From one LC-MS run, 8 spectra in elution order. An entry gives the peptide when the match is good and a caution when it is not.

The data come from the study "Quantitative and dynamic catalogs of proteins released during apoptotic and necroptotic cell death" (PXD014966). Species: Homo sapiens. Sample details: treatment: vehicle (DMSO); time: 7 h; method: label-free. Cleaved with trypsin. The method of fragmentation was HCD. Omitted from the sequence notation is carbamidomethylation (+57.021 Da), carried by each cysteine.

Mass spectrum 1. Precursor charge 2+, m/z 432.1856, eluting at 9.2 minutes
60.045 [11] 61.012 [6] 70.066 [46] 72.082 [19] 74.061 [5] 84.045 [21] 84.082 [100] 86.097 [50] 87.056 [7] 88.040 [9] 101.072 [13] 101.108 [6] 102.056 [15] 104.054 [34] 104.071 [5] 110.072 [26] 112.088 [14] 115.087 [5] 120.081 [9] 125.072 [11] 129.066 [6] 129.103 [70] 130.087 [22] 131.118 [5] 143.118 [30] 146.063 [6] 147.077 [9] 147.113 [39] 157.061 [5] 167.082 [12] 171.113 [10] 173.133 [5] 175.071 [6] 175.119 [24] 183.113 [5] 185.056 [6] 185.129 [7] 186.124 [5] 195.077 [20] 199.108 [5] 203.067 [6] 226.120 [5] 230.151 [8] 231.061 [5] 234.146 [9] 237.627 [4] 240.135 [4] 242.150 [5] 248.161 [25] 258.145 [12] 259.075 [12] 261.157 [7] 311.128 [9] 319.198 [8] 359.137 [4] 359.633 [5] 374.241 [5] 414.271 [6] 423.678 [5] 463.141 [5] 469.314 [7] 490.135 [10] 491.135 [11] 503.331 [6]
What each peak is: none made
Possible peptides: no reliable match

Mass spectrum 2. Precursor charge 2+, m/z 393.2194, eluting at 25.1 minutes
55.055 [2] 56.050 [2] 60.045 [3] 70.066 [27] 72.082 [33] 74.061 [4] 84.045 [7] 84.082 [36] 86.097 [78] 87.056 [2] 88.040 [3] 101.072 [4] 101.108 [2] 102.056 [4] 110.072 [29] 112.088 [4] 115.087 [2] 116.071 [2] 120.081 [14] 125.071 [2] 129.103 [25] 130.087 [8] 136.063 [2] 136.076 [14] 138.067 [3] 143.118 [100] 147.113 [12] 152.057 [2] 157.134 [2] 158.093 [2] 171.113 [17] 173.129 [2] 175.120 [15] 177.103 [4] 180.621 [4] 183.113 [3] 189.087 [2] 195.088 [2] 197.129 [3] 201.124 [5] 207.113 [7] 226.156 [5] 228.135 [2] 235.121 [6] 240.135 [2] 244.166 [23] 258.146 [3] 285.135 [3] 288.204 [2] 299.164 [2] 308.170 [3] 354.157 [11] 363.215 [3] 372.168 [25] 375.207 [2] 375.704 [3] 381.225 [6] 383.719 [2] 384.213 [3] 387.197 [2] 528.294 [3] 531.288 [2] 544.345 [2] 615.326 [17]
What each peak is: y1 (147.113), y2 (244.166), y3 (381.225), y4 (528.294), y5 (615.326), y5^2 (308.170), b2 (171.113), b3 (258.146), y1-18 (129.103), y1-17 (130.087), y2-18 (226.156), y3-18 (363.215), y5-18^2 (299.164), b3-18 (240.135), a2 (143.118), precursor-18^2 (384.213), int. LS-28 (173.129), int. LS-18 (183.113), int. LS (201.124), int. HP (235.121), int. FH (285.135), int. SFH-18 (354.157), int. SFH (372.168), imm(S) (60.045), imm(P) (70.066), imm(K-17) (84.082), imm(L/I) (86.097), imm(K) (101.108), imm(H) (110.072), imm(F) (120.081)
Possible peptides:
#1 GLSFHPK [75%]

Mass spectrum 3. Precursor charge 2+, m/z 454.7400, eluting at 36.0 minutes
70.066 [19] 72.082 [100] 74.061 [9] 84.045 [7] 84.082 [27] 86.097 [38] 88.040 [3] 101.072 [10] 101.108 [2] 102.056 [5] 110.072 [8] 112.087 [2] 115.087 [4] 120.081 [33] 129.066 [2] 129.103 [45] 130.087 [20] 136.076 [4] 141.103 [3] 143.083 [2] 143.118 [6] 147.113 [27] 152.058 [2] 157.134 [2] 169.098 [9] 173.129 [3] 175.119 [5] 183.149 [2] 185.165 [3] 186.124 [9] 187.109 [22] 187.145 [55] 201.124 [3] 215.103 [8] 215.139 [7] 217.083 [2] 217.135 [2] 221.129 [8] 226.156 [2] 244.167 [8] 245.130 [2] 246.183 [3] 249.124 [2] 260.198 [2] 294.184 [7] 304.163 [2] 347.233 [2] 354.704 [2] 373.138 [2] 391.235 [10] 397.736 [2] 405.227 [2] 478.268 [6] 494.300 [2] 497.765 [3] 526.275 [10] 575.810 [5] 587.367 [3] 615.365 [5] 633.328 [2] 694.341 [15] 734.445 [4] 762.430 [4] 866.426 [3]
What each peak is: y1 (147.113), y2 (294.184), y3 (391.235), y4 (478.268), y6 (694.341), b2 (215.139), y1-18 (129.103), y1-17 (130.087), a2 (187.145), imm(P) (70.066), imm(T) (74.061), imm(E-18) (84.045), imm(K-17) (84.082), imm(L/I) (86.097), imm(K) (101.108), imm(E) (102.056), imm(F) (120.081)
Possible peptides:
#1 ITESSPFK [70%]

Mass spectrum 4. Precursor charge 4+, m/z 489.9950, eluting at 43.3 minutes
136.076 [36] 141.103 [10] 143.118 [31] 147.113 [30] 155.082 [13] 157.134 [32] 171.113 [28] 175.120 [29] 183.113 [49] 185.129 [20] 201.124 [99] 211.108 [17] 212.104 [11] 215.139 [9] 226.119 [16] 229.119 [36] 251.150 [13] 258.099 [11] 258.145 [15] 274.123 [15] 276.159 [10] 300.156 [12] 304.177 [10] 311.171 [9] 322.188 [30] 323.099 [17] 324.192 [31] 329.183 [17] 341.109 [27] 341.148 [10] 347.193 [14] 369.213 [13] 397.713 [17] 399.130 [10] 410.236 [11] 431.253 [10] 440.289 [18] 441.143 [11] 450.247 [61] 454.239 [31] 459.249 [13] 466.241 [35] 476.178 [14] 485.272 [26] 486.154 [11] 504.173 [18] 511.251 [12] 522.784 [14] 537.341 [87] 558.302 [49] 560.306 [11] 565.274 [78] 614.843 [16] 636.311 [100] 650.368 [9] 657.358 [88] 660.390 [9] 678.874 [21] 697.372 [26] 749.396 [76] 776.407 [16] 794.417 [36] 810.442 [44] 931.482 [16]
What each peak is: none made
Possible peptides: unassigned

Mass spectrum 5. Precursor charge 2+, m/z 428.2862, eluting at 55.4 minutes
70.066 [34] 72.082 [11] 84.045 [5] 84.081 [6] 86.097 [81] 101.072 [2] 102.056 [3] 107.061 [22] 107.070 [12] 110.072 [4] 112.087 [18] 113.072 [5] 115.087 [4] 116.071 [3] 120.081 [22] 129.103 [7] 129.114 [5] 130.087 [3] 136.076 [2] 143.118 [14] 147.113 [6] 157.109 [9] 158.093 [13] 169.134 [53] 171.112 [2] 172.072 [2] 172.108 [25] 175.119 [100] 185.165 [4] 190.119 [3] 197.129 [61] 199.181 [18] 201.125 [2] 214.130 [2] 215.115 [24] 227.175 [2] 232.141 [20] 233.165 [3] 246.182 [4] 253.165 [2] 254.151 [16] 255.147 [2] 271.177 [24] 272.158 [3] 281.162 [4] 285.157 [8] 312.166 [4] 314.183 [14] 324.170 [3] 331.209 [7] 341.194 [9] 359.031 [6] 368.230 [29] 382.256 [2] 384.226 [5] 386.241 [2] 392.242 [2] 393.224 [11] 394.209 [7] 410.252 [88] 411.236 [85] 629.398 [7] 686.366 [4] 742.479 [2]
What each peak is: y1 (175.119), y5 (629.398), y6 (742.479), b2 (227.175), y1-18 (157.109), y1-17 (158.093), a2 (199.181), imm(L/I) (86.097), imm(R-17) (112.087), imm(R) (129.114)
Possible peptides:
#1 LLRRAAR [40%]

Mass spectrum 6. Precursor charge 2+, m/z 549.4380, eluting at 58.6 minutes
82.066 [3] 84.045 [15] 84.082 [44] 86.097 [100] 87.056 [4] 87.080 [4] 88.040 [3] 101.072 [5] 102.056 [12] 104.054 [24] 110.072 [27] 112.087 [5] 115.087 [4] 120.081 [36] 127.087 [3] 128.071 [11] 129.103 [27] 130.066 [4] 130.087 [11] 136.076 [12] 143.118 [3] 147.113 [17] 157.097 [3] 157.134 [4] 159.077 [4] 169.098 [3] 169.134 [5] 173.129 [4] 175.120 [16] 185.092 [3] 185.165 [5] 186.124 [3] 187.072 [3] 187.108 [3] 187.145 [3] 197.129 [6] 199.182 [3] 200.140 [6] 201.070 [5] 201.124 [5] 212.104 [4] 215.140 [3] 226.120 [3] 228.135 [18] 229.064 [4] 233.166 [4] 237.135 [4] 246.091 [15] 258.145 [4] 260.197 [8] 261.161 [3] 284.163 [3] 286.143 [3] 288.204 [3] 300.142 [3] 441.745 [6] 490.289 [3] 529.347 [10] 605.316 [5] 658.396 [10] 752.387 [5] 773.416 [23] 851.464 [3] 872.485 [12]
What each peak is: none made
Possible peptides: unidentified

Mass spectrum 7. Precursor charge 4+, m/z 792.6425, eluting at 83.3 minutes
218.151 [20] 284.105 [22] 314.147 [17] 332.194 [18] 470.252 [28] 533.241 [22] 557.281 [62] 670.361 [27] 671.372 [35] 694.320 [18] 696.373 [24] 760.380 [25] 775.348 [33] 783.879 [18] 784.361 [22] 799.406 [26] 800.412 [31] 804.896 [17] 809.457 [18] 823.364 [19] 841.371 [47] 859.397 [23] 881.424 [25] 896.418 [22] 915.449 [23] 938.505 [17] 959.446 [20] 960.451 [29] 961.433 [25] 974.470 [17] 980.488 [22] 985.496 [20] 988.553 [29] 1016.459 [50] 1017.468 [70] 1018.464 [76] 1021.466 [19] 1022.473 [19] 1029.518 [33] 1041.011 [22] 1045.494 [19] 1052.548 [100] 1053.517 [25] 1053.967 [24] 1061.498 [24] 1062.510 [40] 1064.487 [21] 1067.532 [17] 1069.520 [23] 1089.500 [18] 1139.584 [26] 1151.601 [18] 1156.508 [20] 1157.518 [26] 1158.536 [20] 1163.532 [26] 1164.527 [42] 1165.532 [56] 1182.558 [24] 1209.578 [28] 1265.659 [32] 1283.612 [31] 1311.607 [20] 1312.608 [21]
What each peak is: none made
Possible peptides: unidentified

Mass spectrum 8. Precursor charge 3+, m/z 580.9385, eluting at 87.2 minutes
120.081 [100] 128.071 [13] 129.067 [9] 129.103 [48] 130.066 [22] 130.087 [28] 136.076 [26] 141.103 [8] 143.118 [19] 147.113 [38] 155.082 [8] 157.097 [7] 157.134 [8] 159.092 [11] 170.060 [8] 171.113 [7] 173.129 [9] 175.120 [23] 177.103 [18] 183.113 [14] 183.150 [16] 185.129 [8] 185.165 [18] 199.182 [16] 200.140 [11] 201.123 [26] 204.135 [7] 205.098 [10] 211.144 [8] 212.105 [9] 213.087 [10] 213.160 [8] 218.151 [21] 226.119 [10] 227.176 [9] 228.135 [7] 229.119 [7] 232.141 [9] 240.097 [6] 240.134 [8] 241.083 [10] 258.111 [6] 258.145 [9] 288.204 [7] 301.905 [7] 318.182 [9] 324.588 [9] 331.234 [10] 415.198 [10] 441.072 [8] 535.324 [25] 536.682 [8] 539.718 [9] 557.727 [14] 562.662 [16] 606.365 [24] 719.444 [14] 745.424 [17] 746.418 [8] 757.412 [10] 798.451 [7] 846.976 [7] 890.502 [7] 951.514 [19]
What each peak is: none made
Possible peptides: none found